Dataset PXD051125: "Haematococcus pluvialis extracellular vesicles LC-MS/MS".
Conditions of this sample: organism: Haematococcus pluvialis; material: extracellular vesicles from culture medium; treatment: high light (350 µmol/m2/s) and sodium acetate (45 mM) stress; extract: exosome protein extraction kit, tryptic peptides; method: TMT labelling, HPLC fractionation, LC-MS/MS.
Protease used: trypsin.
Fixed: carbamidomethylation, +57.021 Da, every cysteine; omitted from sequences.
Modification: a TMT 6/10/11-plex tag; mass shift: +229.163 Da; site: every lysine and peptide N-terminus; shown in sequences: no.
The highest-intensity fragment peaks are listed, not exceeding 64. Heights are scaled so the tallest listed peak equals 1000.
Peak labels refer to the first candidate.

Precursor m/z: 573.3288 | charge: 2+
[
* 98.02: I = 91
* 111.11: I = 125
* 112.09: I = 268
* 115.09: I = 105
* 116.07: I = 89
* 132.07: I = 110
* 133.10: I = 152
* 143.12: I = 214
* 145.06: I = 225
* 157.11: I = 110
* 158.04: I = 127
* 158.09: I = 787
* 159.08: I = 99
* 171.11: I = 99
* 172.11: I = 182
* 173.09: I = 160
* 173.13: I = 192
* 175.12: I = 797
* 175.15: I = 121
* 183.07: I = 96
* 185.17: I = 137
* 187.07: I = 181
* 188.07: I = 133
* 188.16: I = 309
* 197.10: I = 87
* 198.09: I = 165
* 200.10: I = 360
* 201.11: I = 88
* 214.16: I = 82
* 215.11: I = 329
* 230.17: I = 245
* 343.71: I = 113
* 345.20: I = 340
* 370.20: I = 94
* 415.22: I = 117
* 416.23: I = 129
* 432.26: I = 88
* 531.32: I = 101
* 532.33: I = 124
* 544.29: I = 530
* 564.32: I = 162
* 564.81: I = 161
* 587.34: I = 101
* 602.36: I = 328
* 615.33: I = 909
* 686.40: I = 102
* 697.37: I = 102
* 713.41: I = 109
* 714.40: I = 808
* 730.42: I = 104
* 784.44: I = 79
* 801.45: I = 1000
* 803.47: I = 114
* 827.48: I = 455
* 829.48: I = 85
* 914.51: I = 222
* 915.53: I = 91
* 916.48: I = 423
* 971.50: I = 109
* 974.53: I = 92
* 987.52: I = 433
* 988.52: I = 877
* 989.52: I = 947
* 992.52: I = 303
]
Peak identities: R-NH3 immonium (112.09); int(AV-CO) (143.12); y1-NH3 (158.09); int(AV) (171.11); int(AQ-CO) (172.11); y1 (175.12); int(AQ) (200.10); y2-NH3 (215.11); tag ion (230.17); b1 (345.20); y4-NH3 (415.22); b2 (416.23); y4 (432.26); y5 (531.32); b3 (544.29); precursor-H2O++ (564.32); precursor-NH3++ (564.81); a4 (587.34); y6 (602.36); b4 (615.33); a5 (686.40); b5-NH3 (697.37); b5 (714.40); y7 (730.42); y8-NH3 (784.44); y8 (801.45); b6 (827.48); b7 (914.51)
Proposed peptide: DAQAVLSGR
Reliability: 99%
Modifications: only the fixed ones
Formula: C45[13C]4H85N14[15N]O16
Calculated mass: 1144.6403 Da
Explained intensity: 57%
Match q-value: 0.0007